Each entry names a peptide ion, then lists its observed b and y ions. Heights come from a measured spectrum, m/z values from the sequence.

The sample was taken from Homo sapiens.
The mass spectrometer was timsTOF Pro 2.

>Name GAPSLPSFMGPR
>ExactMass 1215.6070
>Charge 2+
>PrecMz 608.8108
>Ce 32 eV
329.193 Th / 556 (y3); 426.235 Th / 1000 (b5); 607.302 Th / 455 (y5); 757.388 Th / 770 (b8);
791.387 Th / 952 (y7); 888.428 Th / 567 (b9); 904.471 Th / 508 (y8); 991.503 Th / 674 (y9);
1088.556 Th / 412 (y10)

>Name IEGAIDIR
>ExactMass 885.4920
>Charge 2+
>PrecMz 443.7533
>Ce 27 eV
288.203 Th / 528 (y2); 300.155 Th / 346 (b3); 403.230 Th / 472 (y3); 516.314 Th / 368 (y4);
587.351 Th / 476 (y5); 644.373 Th / 1000 (y6); 773.415 Th / 835 (y7)

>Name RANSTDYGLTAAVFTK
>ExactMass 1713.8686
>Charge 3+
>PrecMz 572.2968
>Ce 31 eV
369.213 Th / 146 (y7(2+)); 395.229 Th / 597 (y3); 429.220 Th / 175 (b4); 433.194 Th / 381 (b8(2+));
494.297 Th / 257 (y4); 530.268 Th / 372 (b5); 540.259 Th / 137 (b10(2+)); 565.334 Th / 386 (y5);
636.372 Th / 285 (y6); 645.295 Th / 376 (b6); 737.419 Th / 576 (y7); 808.358 Th / 130 (b7);
850.503 Th / 225 (y8); 865.380 Th / 1000 (b8); 907.525 Th / 384 (y9); 978.464 Th / 235 (b9);
1079.512 Th / 266 (b10); 1185.615 Th / 252 (y11); 1221.586 Th / 194 (b12)

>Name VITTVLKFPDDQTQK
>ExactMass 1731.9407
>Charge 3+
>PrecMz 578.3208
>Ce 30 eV
415.255 Th / 578 (b4); 553.777 Th / 815 (y9(2+)); 610.320 Th / 595 (y10(2+)); 710.378 Th / 670 (y12(2+));
729.896 Th / 717 (b13(2+)); 734.332 Th / 705 (y6); 760.901 Th / 1000 (y13(2+)); 831.384 Th / 462 (y7);
978.453 Th / 468 (y8); 1106.548 Th / 283 (y9)

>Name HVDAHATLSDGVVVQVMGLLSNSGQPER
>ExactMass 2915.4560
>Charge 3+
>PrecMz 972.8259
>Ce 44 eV
401.214 Th / 623 (y3); 602.291 Th / 707 (b12(2+)); 644.819 Th / 702 (y12(2+)); 651.826 Th / 785 (b13(2+));
701.360 Th / 571 (b14(2+)); 765.389 Th / 1000 (b15(2+)); 814.923 Th / 733 (b16(2+)); 845.426 Th / 230 (b8);
874.401 Th / 382 (y8); 908.954 Th / 576 (b18(2+)); 935.496 Th / 628 (y18(2+)); 965.496 Th / 440 (b19(2+));
987.485 Th / 519 (y9); 1065.554 Th / 335 (b21(2+)); 1100.569 Th / 471 (y10); 1104.507 Th / 529 (b11);
1157.591 Th / 502 (y11); 1203.575 Th / 780 (b12); 1258.632 Th / 366 (b25(2+)); 1387.700 Th / 539 (y13)

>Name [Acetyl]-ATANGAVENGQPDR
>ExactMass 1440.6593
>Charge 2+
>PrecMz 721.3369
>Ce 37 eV
215.103 Th / 445 (b2); 286.140 Th / 445 (b3); 387.199 Th / 971 (y3); 400.183 Th / 584 (b4);
457.204 Th / 774 (b5); 515.257 Th / 543 (y4); 528.241 Th / 965 (b6); 572.279 Th / 740 (y5);
627.310 Th / 670 (b7); 686.322 Th / 1000 (y6); 815.364 Th / 711 (y7); 914.433 Th / 942 (y8);
927.417 Th / 509 (b10); 985.470 Th / 555 (y9); 1042.491 Th / 497 (y10); 1156.534 Th / 751 (y11);
1227.571 Th / 497 (y12); 1328.619 Th / 532 (y13)